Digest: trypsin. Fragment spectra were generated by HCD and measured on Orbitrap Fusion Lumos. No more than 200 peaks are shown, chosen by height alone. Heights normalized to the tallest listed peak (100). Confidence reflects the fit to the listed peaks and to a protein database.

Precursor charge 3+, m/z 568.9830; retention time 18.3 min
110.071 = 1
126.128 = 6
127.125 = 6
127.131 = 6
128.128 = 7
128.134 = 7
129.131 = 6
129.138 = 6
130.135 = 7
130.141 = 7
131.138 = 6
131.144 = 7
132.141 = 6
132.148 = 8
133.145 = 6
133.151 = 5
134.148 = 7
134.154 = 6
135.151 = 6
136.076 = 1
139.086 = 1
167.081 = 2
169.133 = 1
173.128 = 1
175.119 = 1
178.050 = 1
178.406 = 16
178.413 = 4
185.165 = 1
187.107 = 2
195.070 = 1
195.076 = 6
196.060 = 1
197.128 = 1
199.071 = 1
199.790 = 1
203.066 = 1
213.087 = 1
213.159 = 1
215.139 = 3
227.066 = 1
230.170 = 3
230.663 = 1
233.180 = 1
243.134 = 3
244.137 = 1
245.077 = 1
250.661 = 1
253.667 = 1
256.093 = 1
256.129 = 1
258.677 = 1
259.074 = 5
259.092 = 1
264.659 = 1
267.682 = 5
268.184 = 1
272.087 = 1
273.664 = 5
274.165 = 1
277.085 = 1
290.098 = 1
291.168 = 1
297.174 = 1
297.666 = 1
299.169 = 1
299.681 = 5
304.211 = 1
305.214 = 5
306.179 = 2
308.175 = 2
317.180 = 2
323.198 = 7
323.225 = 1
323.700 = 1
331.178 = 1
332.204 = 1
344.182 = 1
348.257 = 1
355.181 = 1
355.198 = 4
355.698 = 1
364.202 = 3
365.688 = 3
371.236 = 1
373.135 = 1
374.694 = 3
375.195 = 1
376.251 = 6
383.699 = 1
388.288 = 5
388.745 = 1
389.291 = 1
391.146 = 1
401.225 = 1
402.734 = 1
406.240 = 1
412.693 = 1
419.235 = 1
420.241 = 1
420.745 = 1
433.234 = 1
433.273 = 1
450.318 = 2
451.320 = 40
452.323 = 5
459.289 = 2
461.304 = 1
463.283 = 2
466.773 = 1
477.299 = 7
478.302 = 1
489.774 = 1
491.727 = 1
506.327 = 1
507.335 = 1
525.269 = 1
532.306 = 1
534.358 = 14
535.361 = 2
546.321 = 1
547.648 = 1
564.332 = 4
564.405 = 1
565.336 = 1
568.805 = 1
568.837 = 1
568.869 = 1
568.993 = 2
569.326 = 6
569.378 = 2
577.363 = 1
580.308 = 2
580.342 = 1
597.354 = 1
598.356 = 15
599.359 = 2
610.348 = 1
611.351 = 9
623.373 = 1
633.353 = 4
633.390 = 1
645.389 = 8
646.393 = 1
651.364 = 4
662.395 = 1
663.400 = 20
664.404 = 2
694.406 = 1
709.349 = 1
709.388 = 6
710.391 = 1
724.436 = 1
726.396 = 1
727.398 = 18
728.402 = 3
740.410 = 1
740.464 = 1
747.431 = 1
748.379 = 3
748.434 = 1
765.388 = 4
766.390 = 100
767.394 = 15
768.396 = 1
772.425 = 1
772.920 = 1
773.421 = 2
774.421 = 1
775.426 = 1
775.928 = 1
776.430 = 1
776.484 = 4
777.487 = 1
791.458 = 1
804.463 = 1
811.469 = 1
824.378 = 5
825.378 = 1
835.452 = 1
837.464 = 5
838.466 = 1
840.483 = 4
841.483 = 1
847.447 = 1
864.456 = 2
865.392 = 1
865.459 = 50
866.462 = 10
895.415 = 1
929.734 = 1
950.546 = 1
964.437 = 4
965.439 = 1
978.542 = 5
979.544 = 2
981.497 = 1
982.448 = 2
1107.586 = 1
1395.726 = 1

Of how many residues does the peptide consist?
10 residues.

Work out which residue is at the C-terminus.
Lysine [K].

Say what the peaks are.
766.39: b5
865.46: b6
451.32: y1
663.40: y3-64
727.40: y3
767.39: b5 iso1
598.36: y2
534.36: y2-64
866.46: b6 iso1
132.15: reporter
128.13: reporter
130.14: reporter
131.14: reporter
130.14: reporter
128.13: reporter
477.30: b2
134.15: reporter
126.13: reporter
135.15: reporter
129.13: reporter
376.25: b1
133.15: reporter
709.39: y3-18
127.13: reporter
127.13: reporter
132.14: reporter
134.15: reporter
129.14: reporter
131.14: reporter
133.15: reporter
267.68: y2-64^2
837.46: a6
299.68: y2^2
452.32: y1 iso1
978.54: b7
305.21: tag ion
259.07: internal EM[Oxidation]-18
776.48: y4-64
564.33: b3
355.20: y3-18^2
840.48: y4
651.36: b4
633.35: b4-18
728.40: y3 iso1
215.14: internal IE-28
243.13: internal IE
748.38: b5-18
364.20: y3^2
664.40: y3-64 iso1
599.36: y2 iso1
535.36: y2-64 iso1
459.29: b2-18
979.54: b7 iso1
272.09: internal SSD-18
546.32: b3-18
1107.59: b8
847.45: b6-18
420.75: y4^2
290.10: internal SSD
332.20: y3-64^2
203.07: internal SD
277.09: internal EM[Oxidation]
777.49: y4-64 iso1
185.17: internal VI-28
388.75: y4-64^2
838.47: a6 iso1
710.39: y3-18 iso1
291.17: y2-17^2
841.48: y4 iso1
547.65: parent-64^3
478.30: b2 iso1
348.26: a1
623.37: a4
391.15: internal TSSD
580.34: y2-18
268.18: y2-64^2 iso1
355.70: y3-18^2 iso1
565.34: b3 iso1
950.55: a7
213.16: internal VI
768.40: b5 iso2
244.14: internal IE iso1

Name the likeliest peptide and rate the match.
[TMTpro]-ATSSDVIEM[Oxidation]K[TMTpro] (secure)